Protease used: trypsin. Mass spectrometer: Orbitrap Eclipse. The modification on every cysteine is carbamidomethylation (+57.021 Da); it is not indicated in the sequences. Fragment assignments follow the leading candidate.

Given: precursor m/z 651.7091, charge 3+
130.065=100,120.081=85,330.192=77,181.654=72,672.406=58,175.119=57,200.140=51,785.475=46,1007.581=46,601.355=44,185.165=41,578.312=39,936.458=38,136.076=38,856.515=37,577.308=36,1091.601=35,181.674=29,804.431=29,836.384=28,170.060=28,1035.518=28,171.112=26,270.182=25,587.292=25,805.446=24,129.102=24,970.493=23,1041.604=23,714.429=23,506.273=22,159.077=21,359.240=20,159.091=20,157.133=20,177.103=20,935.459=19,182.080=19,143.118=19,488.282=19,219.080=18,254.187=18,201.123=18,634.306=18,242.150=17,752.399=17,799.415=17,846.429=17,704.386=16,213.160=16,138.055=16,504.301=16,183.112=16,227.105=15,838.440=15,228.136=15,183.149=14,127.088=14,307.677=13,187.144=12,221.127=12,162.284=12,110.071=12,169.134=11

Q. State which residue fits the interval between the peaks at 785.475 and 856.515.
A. The separation is 71.040, consistent with alanine (A) at residue mass 71.037.

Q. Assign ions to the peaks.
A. 175.119 -> y1, 359.240 -> y3, 488.282 -> y4, 601.355 -> y5, 672.406 -> y6, 785.475 -> y7, 856.515 -> y8, 1041.604 -> y10, 171.112 -> b2, 270.182 -> b3, 799.415 -> b10, 143.118 -> a2, 228.136 -> internal GIG

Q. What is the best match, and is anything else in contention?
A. VAVVTGAGSGIGQALAIELAR (99%)